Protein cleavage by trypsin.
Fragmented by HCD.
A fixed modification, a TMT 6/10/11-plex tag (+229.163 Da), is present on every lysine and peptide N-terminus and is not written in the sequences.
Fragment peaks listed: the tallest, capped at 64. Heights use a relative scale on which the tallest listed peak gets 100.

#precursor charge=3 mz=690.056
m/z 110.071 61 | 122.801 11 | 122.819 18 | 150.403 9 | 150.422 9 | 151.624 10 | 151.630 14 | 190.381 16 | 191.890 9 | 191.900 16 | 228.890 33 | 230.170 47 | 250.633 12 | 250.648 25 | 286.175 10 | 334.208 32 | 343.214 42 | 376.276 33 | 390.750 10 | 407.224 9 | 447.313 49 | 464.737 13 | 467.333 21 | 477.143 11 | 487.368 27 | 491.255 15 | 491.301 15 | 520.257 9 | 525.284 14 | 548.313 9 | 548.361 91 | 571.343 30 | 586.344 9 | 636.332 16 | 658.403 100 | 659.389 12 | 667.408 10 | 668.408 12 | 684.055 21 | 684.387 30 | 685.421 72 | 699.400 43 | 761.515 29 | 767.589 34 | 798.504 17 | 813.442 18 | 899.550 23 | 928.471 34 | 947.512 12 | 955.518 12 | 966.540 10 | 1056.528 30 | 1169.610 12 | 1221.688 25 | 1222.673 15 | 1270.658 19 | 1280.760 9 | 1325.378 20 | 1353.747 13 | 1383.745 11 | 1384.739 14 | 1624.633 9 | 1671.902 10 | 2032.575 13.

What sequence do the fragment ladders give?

The neutral mass calculated from the precursor m/z 690.056 and charge 3+ is 2067.146 Da.

Here is the y series, read from the C-terminus and starting from water plus a proton (19.018):
y1 376.276: +357.258 = K(+229.16)
y2 447.313: +71.037 = A
y3 548.361: +101.048 = T
y4 685.421: +137.060 = H
y5 798.504: +113.083 = L/I
y6 899.550: +101.046 = T
How far from the last y ion to MH+? 1168.60 = a gap of unknown composition

In the b series, reading runs from the N-terminus and begins at a proton (1.007):
b 571.343: +570.336 = a gap of unknown composition
b 699.400: +128.057 = Q
b 813.442: +114.042 = N
b 928.471: +115.029 = D
b 1056.528: +128.057 = Q
b 1169.610: +113.082 = L/I
b 1270.658: +101.048 = T
b 1383.745: +113.087 = L/I

From these steps alone: [gap 570.336]QNDQLTLHTAK. Any L could be I.

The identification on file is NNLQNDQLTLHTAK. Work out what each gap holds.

Gap 570.336 -> (+229.16)-NNL (570.333)
The peptide's calculated mass is 2067.148 Da.

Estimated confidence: confident, 99%
Fragment annotation: 548.361 [y3]; 685.421 [y4]; 110.071 [imm H]; 447.313 [y2]; 230.170 [intact tag]; 699.400 [b4]; 343.214 [y4^2]; 928.471 [b6]; 376.276 [y1]; 334.208 [y4-18^2]; 571.343 [b3]; 684.387 [precursor-17^3]; 1056.528 [b7]; 899.550 [y6]; 684.055 [precursor-18^3]; 1270.658 [b9]; 813.442 [b5]; 798.504 [y5]; 1384.739 [b10 isotope]; 1169.610 [b8]; 1383.745 [b10]; 390.750 [y5-18^2]; 667.408 [y4-18]